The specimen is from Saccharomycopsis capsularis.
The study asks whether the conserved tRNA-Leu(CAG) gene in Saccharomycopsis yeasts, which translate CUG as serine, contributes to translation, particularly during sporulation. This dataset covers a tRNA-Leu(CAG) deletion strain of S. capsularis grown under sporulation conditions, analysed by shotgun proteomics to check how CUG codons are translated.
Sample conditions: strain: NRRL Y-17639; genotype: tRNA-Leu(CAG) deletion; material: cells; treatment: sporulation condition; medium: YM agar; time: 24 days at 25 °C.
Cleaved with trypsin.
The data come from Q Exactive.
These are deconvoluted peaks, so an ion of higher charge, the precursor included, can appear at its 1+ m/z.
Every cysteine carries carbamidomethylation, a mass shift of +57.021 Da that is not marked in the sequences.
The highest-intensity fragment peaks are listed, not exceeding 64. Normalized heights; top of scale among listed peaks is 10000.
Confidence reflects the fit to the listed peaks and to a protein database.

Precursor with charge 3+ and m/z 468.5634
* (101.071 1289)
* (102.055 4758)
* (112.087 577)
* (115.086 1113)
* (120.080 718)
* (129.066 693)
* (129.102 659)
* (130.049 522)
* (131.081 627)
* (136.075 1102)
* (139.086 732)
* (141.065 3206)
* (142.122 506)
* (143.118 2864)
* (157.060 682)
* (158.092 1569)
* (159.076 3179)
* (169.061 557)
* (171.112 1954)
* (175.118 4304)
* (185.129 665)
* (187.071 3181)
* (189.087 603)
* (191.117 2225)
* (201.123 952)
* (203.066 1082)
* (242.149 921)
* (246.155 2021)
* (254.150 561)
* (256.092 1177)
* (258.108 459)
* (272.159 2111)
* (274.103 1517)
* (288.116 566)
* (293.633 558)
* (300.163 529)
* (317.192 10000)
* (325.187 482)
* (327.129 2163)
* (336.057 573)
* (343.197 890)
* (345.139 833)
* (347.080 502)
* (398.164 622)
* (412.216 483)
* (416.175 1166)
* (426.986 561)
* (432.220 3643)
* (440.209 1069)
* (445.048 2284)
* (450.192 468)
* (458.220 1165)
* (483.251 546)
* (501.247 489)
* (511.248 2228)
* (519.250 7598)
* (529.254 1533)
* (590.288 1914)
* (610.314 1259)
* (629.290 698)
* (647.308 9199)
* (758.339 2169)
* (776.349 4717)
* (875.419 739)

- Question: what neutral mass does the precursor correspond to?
  By the relation M = (m/z − 1.00728) × 3, M is 1402.668 Da.

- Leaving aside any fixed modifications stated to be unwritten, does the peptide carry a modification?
  No, none.

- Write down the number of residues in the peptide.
  Peptide length = 15 residues.

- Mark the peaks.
  y1+ +R: 175.118
y2+ +A: 246.155
y3+ +A: 317.192
y4+ +D: 432.220
y5+ +S: 519.250
y6+ +A: 590.288
y7+ +G: 647.308
y8+ +E: 776.349
y9+ +V: 875.419
b2+ +AD: 187.071
b3+ +T: 288.116
b4+ +G: 345.139
b5+ +I: 458.220
b6+ +A: 529.254
y1-NH3+: 158.092
y3-NH3+: 300.163
y8-H2O+: 758.339
b2-H2O+: 169.061
b4-H2O+: 327.129
b5-H2O+: 440.209
b6-H2O+: 511.248
b7-H2O+: 610.314
a2+: 159.076
internal GA-CO: 101.071
internal GA: 129.066
internal GI-CO: 143.118
internal GI: 171.112
internal IA: 185.129
internal SD: 203.066
internal GIA: 242.149
internal TGI-H2O: 254.150
internal DTG-H2O: 256.092
internal EGA: 258.108
internal TGI: 272.159
internal DTG: 274.103
internal TGIA: 343.197
imm E: 102.055
imm R-NH3: 112.087

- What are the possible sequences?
  1) ADTGIAVEGASDAAR: 99%

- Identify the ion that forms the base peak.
  For m/z 317.192, the assignment is y3+: the last 3 residues (AAR), charge 1+.

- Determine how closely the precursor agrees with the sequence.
  Expected m/z 468.5636; deviation -0.3 ppm.

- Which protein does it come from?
  Plasma membrane ATPase (DASC09_048750, A0AAV5QTI6, Saccharomycopsis crataegensis), residues 627 to 641.